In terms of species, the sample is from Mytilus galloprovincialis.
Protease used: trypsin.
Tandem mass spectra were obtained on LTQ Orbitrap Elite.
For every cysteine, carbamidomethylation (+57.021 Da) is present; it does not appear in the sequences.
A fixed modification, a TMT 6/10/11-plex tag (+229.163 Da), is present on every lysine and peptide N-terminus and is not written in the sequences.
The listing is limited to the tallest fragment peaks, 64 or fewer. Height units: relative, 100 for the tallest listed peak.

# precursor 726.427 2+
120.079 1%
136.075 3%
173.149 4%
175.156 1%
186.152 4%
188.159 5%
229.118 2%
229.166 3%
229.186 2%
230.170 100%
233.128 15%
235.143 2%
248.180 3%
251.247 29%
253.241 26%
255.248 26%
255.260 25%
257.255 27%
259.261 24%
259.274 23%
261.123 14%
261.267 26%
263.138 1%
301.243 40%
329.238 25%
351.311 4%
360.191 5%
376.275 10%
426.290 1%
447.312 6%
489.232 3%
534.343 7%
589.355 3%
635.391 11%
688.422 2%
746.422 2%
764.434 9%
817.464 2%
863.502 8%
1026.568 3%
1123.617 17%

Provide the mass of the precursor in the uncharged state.
Taking the proton mass 1.00728 off the m/z and then multiplying by 2 gives 1450.839 Da.

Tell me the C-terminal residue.
That is lysine (K).

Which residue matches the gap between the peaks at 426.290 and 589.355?
The residue matching the gap of 163.065 is tyrosine (Y), residue mass 163.063.

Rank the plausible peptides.
VPYVETSAK, almost certain

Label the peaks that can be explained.
230.170  tag ion
301.243  a_1
329.238  b_1
1123.617  y_8
635.391  y_4
376.275  y_1
764.434  y_5
863.502  y_6
534.343  y_3
447.312  y_2
360.191  int PYV
136.075  immonium Y
1026.568  y_7
589.355  b_3
489.232  int PYVE
817.464  b_5
746.422  y_5-H2O
688.422  b_4
426.290  b_2